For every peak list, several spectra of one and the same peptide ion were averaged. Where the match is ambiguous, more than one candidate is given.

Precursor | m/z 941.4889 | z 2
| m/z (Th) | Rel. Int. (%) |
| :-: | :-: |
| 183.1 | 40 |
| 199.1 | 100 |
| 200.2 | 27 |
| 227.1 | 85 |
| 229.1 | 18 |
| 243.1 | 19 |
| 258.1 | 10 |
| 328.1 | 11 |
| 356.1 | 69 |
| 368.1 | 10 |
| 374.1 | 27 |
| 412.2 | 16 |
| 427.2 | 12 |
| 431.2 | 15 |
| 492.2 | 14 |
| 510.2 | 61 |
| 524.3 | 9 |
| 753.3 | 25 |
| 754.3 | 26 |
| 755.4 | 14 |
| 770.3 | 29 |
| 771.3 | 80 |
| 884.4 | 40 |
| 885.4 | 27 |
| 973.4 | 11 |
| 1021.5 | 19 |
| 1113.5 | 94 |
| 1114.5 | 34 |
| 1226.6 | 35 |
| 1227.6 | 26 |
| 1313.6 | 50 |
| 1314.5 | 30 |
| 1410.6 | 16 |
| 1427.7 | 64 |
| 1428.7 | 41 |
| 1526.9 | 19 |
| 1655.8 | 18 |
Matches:
1. LIEVNSLNDNFIYATR (confidence 99%)
Mods: none; Formula: C84H132N22O27; Theoretical neutral mass: 1880.9632 Da; Explained intensity: 73%; Bond coverage: 9 of 15
Fragment annotation: 510.2 y4, 770.3 y6 +FI, 884.4 y7 +N, 1113.5 y9 +ND, 1226.6 y10 +L, 1313.6 y11 +S, 1427.7 y12 +N, 1526.9 y13 +V, 1655.8 y14 +E, 227.1 b2 +LI, 356.1 b3 +E, 258.1 y2-H2O, 492.2 y4-H2O, 753.3 y6-NH3, 1410.6 y12-NH3, 199.1 a2, 328.1 a3, 427.2 a4, 885.4 y7 isotope, 1114.5 y9 isotope, 1227.6 y10 isotope, 1314.5 y11 isotope, 1428.7 y12 isotope

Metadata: Sample source (organism): Zea mays. Fragmentation = HCD. The fragment scans are low resolution (about ±0.5 m/z).